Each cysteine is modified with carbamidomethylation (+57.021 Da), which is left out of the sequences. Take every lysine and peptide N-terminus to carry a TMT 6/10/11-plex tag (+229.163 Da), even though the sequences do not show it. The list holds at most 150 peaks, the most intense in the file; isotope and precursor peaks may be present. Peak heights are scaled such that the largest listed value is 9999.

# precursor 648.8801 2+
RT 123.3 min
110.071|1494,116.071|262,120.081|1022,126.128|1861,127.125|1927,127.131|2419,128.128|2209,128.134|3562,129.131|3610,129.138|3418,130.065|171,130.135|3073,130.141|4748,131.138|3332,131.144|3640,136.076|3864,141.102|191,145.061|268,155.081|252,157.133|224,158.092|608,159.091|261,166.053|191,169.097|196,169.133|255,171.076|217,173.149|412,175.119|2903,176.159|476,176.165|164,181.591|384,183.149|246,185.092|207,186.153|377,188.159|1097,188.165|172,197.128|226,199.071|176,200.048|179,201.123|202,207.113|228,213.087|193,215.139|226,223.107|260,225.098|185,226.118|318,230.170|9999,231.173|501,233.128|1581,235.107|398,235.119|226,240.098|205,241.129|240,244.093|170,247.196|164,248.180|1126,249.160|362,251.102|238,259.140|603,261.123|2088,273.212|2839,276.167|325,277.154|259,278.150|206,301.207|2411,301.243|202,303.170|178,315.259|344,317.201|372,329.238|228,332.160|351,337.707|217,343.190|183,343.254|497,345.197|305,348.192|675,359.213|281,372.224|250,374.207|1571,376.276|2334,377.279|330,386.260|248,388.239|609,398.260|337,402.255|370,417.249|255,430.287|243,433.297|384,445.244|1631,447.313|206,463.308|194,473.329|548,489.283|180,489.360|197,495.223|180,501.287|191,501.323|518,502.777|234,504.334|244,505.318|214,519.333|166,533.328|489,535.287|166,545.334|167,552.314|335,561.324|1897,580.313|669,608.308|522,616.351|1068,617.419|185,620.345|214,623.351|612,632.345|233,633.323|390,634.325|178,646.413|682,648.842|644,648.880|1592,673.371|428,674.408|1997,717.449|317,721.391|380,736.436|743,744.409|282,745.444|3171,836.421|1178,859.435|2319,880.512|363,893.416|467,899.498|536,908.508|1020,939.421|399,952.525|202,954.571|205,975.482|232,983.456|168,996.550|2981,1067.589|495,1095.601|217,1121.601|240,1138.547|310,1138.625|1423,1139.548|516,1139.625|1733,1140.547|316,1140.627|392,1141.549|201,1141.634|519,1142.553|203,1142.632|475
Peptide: APYIAYLTR - confident
Modified residues: only the fixed ones | Molecular formula: C59[13C]4H98N13[15N]O15 | Monoisotopic mass: 1295.7441 Da | Error: +1.2 ppm | Cleavages seen: 8 of 8 | Measured neutral mass: 1295.746 Da
What each peak is: 230.170 (cleaved tag), 130.141 (reporter), 136.076 (imm. Y), 131.144 (reporter), 129.131 (reporter), 128.134 (reporter), 129.138 (reporter), 131.138 (reporter), 745.444 (b(5)), 130.135 (reporter), 996.550 (y(8)), 175.119 (y(1)), 273.212 (a(1)), 127.131 (reporter), 301.207 (b(1)), 128.128 (reporter), 674.408 (b(4)), 127.125 (reporter), 561.324 (b(3)), 126.128 (reporter), 445.244 (internal PYIA), 648.880 (precursor++), 374.207 (internal PYI), 908.508 (b(6)), 736.436 (y(6)), 646.413 (a(4)), 348.192 (internal YIA), 623.351 (y(5)), 158.092 (y(1)-NH3), 259.140 (y(2)-NH3), 899.498 (y(7)), 608.308 (internal PYIAY), 231.173 (cleaved tag 13C), 533.328 (a(3)), 721.391 (internal PYIAYL), 880.512 (a(6)), 398.260 (b(2)), 552.314 (y(4)), 276.167 (y(2)), 717.449 (a(5)), 372.224 (y(3)-NH3), 535.287 (y(4)-NH3)

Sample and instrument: Material from Sus scrofa domesticus was analysed. Digestion: trypsin. For these measurements the instrument was Orbitrap Fusion Lumos and fragmentation was done by HCD.